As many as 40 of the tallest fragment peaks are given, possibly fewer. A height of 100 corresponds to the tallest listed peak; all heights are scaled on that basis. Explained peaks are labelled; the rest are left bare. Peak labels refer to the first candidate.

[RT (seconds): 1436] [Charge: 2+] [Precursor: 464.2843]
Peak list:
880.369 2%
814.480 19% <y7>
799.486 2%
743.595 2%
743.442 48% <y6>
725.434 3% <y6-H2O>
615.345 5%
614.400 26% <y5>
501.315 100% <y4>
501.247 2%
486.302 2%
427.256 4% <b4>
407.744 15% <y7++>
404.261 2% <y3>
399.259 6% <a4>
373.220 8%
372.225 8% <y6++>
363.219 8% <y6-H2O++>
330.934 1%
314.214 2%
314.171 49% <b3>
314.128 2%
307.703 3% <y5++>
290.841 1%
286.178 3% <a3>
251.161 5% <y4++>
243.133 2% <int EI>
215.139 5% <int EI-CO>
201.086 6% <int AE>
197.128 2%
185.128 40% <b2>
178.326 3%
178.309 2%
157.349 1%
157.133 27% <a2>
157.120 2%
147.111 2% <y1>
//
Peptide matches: {"LAEIPTRK": 0.99}
Mass error: -0.9 ppm | Intensity explained: 91% | Bond coverage: 6 of 7 | Precursor neutral mass: 926.554 Da | Order taken from the database: T6-R7

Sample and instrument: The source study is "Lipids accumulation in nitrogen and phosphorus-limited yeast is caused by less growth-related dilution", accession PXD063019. The study covers Yarrowia lipolytica and Rhodotorula toruloides. Proteins were subjected to digestion with trypsin. Fragmentation used: HCD.